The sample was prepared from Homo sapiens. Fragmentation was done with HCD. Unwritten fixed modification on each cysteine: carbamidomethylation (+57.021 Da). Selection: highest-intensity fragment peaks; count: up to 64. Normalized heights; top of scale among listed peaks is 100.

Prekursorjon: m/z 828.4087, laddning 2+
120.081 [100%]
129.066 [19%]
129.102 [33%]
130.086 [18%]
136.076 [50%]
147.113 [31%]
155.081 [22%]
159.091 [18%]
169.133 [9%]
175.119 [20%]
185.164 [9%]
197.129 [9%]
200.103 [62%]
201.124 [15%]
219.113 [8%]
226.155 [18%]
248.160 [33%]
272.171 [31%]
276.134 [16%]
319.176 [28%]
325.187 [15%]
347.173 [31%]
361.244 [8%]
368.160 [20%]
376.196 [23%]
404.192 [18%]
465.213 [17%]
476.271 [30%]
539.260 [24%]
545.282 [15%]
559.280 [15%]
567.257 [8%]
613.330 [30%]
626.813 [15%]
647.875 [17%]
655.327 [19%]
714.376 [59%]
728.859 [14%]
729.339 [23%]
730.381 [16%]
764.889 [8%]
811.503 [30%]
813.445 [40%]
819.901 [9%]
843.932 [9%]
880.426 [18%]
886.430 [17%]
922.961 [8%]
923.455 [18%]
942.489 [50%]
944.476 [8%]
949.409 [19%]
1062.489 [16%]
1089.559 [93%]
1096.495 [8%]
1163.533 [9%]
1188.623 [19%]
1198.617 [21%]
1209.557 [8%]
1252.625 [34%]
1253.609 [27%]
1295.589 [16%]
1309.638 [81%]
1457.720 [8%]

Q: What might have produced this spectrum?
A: AGAFGYFEVTHDITK [high]

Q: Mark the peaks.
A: 147.113: y1; 248.160: y2; 361.244: y3; 476.271: y4; 613.330: y5; 714.376: y6; 813.445: y7; 942.489: y8; 1089.559: y9; 545.282: y9²⁺; 1252.625: y10; 626.813: y10²⁺; 1309.638: y11; 655.327: y11²⁺; 728.859: y12²⁺; 129.066: b2; 200.103: b3; 347.173: b4; 404.192: b5; 567.257: b6; 129.102: y1-H2O; 130.086: y1-NH3; 319.176: a4; 376.196: a5; 539.260: a6; 819.901: p-NH3²⁺; 201.124: internal VT; 219.113: internal AF; 276.134: internal GAF; 368.160: internal FGY; 120.081: immonium F; 136.076: immonium Y